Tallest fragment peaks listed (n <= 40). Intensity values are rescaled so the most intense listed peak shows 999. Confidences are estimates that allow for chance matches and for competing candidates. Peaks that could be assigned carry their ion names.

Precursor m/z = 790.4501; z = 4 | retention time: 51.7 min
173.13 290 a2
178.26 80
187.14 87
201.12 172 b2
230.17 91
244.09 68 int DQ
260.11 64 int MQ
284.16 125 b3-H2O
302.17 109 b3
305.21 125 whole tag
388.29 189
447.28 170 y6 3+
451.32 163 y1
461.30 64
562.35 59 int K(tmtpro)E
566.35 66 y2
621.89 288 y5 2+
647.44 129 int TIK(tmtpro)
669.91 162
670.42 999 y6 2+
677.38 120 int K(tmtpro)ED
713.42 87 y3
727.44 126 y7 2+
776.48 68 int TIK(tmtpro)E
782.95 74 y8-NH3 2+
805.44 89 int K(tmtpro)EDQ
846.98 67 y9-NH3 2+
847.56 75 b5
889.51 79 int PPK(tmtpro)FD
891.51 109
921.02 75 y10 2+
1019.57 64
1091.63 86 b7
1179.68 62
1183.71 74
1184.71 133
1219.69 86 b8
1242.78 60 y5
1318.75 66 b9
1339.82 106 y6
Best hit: TVTIK(tmtpro)EDQVMQQNPPK(tmtpro)FDK(tmtpro) (prob. 0.99)
Modified residues: a TMTpro tag on K5, a TMTpro tag on K16 and a TMTpro tag on K19 | Theoretical neutral mass: 3157.7627 Da | Error: +2.7 ppm | Matched intensity: 79% | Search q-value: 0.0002 | Source protein: Myosin-6 (Myh6, Q02566) | Protein positions: 68-86 | Protein's organism: Mus musculus | Neutral mass: 3157.771 Da | Stretches of unproven order: T1-V2, I4-K5, E6-D7, M10-Q12, P15-K16

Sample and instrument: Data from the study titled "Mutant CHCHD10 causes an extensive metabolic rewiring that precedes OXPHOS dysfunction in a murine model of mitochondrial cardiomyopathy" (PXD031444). Source organism: Mus musculus. Sample details: material: heart. enzyme=trypsin. Run on Orbitrap Fusion Lumos, fragmented with HCD.